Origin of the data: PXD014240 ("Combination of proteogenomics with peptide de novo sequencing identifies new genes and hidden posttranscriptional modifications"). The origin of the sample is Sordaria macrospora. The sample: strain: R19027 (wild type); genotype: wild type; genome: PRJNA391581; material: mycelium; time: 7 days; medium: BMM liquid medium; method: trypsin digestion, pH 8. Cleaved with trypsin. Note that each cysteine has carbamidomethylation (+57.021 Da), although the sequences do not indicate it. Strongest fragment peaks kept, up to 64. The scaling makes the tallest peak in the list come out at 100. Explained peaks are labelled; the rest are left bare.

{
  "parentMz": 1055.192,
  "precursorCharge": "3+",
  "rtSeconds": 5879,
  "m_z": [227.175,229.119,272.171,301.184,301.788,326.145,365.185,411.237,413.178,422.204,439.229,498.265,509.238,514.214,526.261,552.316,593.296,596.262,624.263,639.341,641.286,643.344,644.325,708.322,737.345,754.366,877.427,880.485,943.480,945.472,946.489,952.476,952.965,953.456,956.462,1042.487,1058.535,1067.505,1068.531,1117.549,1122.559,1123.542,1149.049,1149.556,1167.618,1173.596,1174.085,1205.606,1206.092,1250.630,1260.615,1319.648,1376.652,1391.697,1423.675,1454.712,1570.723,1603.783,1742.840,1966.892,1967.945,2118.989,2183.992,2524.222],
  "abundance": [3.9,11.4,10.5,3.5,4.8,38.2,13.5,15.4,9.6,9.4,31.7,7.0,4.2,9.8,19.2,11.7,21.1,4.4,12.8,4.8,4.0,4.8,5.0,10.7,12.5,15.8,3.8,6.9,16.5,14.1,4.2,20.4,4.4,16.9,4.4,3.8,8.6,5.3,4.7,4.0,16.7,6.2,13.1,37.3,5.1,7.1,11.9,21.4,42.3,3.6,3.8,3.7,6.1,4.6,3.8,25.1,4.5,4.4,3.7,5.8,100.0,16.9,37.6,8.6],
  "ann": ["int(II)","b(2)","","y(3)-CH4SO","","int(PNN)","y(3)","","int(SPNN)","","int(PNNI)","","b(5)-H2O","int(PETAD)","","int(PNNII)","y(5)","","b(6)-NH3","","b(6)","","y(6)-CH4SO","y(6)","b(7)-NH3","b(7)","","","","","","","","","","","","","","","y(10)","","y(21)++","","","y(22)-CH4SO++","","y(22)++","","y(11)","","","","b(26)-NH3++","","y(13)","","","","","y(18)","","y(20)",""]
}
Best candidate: DISPNNIIITDPETADGFKGMLIDLDM(ox)AK [probable, 90%]
Modified residues: oxidation on M27; Molecular formula: C137H223N33O48S2; Monoisotopic mass: 3162.5465 Da; Matched intensity: 55%; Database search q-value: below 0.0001; Species: Sordaria macrospora; Observed mass: 3162.554 Da